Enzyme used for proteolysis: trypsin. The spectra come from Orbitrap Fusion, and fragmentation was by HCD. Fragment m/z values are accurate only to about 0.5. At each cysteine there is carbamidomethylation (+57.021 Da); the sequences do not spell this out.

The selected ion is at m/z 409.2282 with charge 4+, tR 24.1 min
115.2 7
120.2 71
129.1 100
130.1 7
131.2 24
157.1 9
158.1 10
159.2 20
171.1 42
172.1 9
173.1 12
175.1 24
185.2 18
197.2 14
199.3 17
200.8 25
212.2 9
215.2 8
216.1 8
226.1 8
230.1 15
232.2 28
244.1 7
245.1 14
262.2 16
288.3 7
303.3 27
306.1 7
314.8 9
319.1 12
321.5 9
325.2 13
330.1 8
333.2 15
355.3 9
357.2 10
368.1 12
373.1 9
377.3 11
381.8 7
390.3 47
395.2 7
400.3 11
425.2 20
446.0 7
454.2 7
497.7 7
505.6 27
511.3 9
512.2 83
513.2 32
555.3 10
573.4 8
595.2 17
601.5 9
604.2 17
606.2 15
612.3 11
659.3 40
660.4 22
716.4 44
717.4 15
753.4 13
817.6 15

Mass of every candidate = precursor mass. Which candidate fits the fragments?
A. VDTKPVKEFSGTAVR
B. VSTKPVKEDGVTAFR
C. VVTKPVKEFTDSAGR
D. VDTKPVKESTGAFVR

Chosen: C (VVTKPVKEFTDSAGR).

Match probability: 99%
Annotation:
120.2,imm(F)
157.1,y1-H2O
171.1,a2
175.1,y1
199.3,b2
232.2,y2
303.3,y3
390.3,y4
446.0,y12 3+
555.3,y10 2+
604.2,y11 2+
606.2,y6
753.4,y7